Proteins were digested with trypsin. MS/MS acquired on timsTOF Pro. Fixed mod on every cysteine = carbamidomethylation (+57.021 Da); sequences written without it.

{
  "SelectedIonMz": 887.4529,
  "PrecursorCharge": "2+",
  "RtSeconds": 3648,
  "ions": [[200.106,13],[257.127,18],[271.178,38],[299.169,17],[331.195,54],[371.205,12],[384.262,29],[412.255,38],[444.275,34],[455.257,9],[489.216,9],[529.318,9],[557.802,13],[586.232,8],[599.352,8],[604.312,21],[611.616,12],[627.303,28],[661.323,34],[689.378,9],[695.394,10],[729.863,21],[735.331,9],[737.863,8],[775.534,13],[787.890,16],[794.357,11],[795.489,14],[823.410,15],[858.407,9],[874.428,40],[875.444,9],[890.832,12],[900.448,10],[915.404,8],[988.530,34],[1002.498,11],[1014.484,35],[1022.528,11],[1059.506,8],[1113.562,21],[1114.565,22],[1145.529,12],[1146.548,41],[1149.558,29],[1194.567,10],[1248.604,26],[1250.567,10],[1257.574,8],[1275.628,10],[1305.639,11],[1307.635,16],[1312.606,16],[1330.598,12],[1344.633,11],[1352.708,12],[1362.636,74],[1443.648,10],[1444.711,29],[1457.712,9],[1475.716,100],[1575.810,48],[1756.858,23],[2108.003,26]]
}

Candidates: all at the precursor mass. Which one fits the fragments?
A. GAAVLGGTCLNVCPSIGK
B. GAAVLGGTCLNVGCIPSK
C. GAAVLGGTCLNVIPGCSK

B, namely GAAVLGGTCLNVGCIPSK.

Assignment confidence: very strong
Fragment ions: 1475.716 = y14; 1362.636 = y13; 331.195 = y3; 874.428 = y8; 412.255 = b5; 1014.484 = b11; 444.275 = y4; 661.323 = y6; 1248.604 = y11; 1114.565 = b12 M+1; 1113.562 = b12; 729.863 = y14-NH3^2+; 604.312 = y5; 299.169 = b4; 787.890 = y15^2+; 1312.606 = b14-H2O; 823.410 = y16^2+; 200.106 = b3; 1330.598 = b14; 1305.639 = y12; 1344.633 = y13-H2O; 900.448 = b10; 1457.712 = y14-H2O